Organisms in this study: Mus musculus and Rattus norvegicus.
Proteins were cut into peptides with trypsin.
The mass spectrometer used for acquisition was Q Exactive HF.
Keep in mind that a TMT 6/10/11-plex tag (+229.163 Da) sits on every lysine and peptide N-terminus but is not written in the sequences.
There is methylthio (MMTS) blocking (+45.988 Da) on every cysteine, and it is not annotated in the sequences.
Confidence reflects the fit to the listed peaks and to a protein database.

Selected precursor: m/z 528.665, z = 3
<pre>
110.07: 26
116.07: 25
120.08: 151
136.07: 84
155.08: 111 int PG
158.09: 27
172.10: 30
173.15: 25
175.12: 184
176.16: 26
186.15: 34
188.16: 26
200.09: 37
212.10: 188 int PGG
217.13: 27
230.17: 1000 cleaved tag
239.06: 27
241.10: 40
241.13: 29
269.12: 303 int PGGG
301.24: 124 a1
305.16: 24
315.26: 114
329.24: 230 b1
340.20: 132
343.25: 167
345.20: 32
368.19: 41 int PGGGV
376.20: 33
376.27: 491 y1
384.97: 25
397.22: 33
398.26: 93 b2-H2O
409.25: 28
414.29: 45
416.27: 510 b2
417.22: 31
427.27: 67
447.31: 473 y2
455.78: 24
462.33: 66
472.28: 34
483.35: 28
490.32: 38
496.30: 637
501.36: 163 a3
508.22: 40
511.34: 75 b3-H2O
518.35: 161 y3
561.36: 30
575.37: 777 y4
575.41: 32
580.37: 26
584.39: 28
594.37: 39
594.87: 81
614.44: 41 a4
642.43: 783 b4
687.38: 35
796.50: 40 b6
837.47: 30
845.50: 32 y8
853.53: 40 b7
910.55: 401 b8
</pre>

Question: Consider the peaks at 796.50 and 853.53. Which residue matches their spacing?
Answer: It works out to 57.03, which fits glycine (G) (residue mass 57.02).

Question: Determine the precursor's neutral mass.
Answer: Subtract 1.00728 from the m/z and multiply the result by 3: 1582.973 Da.

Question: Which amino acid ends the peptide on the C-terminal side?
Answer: K, lysine.

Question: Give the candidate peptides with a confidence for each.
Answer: VSLLPGGGVGAAK (0.99)

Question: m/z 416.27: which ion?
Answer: Assignment for m/z 416.27: b2, i.e. the first 2 residues (VS), charge 1+.

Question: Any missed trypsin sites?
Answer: None.

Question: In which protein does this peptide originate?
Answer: Rho guanine nucleotide exchange factor 11 (Arhgef11, Q9ES67, Rattus norvegicus), residues 1330 to 1342; number of other genes with the same peptide: 1.

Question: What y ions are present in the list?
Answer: y1, y2, y3, y4 and y8.